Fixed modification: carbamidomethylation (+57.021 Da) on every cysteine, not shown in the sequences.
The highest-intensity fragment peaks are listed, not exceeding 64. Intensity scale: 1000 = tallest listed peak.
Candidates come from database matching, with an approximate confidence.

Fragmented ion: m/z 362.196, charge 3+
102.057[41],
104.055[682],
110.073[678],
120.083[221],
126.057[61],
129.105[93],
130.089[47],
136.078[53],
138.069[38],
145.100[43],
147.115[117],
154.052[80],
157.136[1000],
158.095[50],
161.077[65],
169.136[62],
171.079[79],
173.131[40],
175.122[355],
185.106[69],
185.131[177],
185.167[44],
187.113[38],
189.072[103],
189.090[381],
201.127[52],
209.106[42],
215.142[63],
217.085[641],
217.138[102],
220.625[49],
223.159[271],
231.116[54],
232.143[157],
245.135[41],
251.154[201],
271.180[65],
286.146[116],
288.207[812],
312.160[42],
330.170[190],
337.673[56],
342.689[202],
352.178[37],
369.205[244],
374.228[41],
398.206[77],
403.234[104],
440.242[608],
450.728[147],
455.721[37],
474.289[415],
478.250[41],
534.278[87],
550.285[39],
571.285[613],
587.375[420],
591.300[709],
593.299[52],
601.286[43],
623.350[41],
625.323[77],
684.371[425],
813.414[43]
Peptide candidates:
* ALSELMAHGR [0.99]
Formula: C45H77N15O14S | Matched intensity: 60% | Backbone bonds with an ion: 8 of 9 | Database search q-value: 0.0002 | Neutral mass: 1083.566 Da
Annotated peaks:
Imm-E 102.06
Imm-M 104.06
Imm-H 110.07
a2 157.14
y1-NH3 158.10
int. LS-CO 173.13
y1 175.12
y3²⁺ 185.11
b2 185.13
int. SE-CO 189.09
int. LS 201.13
int. AH 209.11
int. SE 217.09
int. LM-CO 217.14
y4²⁺ 220.63
y2 232.14
int. LM 245.14
y5²⁺ 286.15
int. LSE-H2O 312.16
int. LSE 330.17
y6²⁺ 342.69
y3-NH3 352.18
y3 369.21
y7-H2O²⁺ 398.21
y4 440.24
y8²⁺ 450.73
y5 571.29
y6 684.37
y7 813.41

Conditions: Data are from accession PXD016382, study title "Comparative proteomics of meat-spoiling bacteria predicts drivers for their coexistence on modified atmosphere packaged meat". Recorded for this sample: material: bacterial cells; medium: meat simulation medium; time: exponential growth phase. For digestion, trypsin was used. MS instrument: Q Exactive HF-X | fragmentation: HCD.